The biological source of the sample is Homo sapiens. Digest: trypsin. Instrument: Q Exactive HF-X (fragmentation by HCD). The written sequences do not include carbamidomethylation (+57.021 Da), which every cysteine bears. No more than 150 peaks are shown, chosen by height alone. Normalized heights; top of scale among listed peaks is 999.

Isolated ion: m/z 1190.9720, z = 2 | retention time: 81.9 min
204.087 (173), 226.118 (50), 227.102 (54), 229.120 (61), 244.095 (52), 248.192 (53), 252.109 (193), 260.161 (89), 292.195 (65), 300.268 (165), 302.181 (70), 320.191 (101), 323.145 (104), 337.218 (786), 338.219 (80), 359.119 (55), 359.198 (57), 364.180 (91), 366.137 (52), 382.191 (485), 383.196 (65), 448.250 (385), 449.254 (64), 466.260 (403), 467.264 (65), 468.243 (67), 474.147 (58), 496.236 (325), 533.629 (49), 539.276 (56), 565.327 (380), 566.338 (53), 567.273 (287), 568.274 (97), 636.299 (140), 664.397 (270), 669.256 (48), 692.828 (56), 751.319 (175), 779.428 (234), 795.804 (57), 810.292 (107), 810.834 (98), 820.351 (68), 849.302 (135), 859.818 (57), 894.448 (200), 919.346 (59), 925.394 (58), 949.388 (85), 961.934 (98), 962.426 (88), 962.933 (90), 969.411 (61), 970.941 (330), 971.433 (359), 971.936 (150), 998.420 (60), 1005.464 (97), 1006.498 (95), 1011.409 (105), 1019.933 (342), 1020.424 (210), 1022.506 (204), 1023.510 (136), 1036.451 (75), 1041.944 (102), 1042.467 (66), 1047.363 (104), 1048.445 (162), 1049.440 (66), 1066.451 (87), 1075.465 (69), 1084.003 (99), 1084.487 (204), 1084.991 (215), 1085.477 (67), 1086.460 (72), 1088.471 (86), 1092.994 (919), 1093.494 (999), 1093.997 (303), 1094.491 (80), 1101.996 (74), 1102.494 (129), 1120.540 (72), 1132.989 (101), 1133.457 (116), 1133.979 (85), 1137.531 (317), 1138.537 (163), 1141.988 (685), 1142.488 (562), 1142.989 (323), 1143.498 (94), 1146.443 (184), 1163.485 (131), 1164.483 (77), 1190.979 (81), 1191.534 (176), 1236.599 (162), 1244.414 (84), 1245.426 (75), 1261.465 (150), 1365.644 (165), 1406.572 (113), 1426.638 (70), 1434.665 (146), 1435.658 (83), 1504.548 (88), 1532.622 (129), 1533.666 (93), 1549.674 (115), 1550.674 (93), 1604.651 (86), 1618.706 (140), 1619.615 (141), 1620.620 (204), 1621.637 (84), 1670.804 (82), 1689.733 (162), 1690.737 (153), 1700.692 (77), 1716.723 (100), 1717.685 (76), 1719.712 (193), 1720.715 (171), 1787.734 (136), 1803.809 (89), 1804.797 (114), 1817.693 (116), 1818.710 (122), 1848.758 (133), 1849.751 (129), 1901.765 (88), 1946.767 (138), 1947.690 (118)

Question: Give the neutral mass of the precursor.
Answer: Neutral mass = 2 × (m/z − 1.00728) = 2379.929 Da.

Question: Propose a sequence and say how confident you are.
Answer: LMHNAS(ph)DS(ph)EVDQDDVVEWK(+4) 0.99

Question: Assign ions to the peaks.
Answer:
- int. EV, 229.120
- int. DQ, 244.095
- int. HN, 252.109
- y_2-17, 320.191
- int. HNA, 323.145
- y_2, 337.218
- y_2 iso1, 338.219
- int. DQD, 359.119
- b_3-18, 364.180
- b_3, 382.191
- b_3 iso1, 383.196
- y_3-18, 448.250
- y_3-18 iso1, 449.254
- y_3, 466.260
- y_3 iso1, 467.264
- a_4, 468.243
- int. DQDD, 474.147
- b_4, 496.236
- a_5, 539.276
- y_4, 565.327
- b_5, 567.273
- b_5 iso1, 568.274
- b_6-98, 636.299
- y_5, 664.397
- b_7-98, 751.319
- y_6, 779.428
- b_14-98(2+), 810.292
- b_7, 849.302
- b_15-98(2+), 859.818
- y_7, 894.448
- y_8-17, 1005.464
- y_17-98(2+), 1019.933
- y_8, 1022.506
- y_8 iso1, 1023.510
- b_9-98, 1047.363
- y_9, 1137.531
- y_9 iso1, 1138.537
- p-98(2+), 1141.988
- p-98(2+) iso1, 1142.488
- p-98(2+) iso2, 1142.989
- p-98(2+) iso3, 1143.498
- b_10-98, 1146.443
- p(2+), 1190.979
- y_10, 1236.599
- b_10, 1244.414
- b_10 iso1, 1245.426
- b_11-98, 1261.465
- y_11, 1365.644
- y_12-98, 1434.665
- y_12-98 iso1, 1435.658
- b_13-98, 1504.548
- y_12, 1532.622
- y_13-98, 1549.674
- y_13-98 iso1, 1550.674
- y_14-98, 1716.723
- y_15-98, 1787.734
- b_16-98, 1817.693
- b_16-98 iso1, 1818.710
- y_16-98, 1901.765
- b_17-98, 1946.767

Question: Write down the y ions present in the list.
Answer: y2, y3, y4, y5, y6, y7, y8, y9, y10, y11 and y12.